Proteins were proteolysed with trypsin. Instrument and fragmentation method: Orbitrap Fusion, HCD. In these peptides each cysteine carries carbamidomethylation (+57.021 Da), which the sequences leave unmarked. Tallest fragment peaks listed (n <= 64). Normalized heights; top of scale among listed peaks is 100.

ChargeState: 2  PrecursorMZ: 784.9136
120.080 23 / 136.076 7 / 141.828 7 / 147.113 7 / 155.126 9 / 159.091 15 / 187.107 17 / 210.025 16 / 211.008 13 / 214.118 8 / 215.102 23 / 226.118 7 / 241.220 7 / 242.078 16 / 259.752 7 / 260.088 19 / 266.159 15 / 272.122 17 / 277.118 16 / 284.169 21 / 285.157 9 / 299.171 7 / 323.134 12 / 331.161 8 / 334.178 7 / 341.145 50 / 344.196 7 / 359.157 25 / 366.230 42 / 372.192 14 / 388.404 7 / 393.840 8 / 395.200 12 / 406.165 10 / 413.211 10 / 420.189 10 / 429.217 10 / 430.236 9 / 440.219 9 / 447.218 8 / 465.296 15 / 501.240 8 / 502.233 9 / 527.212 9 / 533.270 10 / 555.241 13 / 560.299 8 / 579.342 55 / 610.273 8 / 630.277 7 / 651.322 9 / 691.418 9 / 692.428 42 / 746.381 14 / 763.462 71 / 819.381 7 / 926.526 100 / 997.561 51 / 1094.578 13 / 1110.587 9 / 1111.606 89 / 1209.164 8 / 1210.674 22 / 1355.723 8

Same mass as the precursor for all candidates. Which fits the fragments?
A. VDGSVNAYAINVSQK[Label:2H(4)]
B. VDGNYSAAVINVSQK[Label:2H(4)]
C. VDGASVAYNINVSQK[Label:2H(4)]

A: VDGSVNAYAINVSQK[Label:2H(4)]. Totals of matched b and y ions: 12 for A, 6 for B and 6 for C.

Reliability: almost certain, 99%
Matched peaks: 136.08 is immonium Y, 187.11 is a2, 214.12 is internal VN, 215.10 is b2, 242.08 is internal DGS-H2O, 260.09 is internal DGS, 272.12 is b3, 285.16 is internal VNA, 299.17 is internal AIN, 331.16 is a4, 341.15 is b4-H2O, 359.16 is b4, 366.23 is y3, 420.19 is internal NAYA, 440.22 is b5-H2O, 465.30 is y4, 555.24 is b6-NH3, 579.34 is y5, 692.43 is y6, 763.46 is y7, 926.53 is y8, 997.56 is y9, 1094.58 is y10-NH3, 1111.61 is y10, 1210.67 is y11